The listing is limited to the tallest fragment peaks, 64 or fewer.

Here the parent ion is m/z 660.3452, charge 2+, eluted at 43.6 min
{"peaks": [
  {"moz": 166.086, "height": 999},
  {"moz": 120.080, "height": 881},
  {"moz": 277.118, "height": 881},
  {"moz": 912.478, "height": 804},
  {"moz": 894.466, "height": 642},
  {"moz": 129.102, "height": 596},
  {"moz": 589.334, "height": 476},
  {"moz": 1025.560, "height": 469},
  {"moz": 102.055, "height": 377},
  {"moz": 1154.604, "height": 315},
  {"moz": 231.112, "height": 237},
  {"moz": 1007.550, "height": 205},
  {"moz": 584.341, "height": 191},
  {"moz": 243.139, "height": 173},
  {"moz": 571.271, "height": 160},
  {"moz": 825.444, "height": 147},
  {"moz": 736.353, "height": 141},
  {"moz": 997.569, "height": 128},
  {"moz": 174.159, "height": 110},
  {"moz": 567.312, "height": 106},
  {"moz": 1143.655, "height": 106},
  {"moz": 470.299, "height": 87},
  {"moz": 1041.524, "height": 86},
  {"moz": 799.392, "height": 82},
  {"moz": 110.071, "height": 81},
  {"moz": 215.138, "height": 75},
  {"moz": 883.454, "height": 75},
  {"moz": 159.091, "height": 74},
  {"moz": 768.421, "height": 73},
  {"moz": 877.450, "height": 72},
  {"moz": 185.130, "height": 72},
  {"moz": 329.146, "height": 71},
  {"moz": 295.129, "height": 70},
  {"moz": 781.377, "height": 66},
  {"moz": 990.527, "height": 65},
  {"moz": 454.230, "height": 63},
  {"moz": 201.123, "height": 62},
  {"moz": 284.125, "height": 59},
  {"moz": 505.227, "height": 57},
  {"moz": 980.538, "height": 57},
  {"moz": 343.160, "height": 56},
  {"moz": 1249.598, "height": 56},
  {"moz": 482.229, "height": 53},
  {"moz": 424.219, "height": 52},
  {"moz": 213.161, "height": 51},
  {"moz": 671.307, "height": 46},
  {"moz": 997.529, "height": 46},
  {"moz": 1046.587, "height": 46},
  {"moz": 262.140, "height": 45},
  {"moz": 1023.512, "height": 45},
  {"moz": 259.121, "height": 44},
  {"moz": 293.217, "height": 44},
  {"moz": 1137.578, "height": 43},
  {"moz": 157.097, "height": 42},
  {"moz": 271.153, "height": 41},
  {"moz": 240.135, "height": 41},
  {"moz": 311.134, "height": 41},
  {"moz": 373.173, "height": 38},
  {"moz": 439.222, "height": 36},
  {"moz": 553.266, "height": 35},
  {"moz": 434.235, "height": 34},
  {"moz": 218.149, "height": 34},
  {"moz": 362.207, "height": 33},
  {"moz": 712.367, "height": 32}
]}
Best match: IKLDNPSGSLEF, near certain
Modifications: none
Elemental formula: C59H94N14O20
Intensity explained: 66%
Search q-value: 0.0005
Peptide ends: one end was not made by the enzyme
Ion assignments: y1 (166.086); y2 (295.129); y7 (736.353); b4 (470.299); b5 (584.341); b7 (768.421); b8 (825.444); b9 (912.478); b10 (1025.560); b11 (1154.604); y2-H2O (277.118); b5-NH3 (567.312); b9-H2O (894.466); b10-H2O (1007.550); b11-NH3 (1137.578); a10 (997.569); int SL (201.123); int PSGS (329.146); int LDN (343.160); int PSGSLE (571.271); immonium E (102.055); immonium F (120.080)

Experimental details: Protease: trypsin.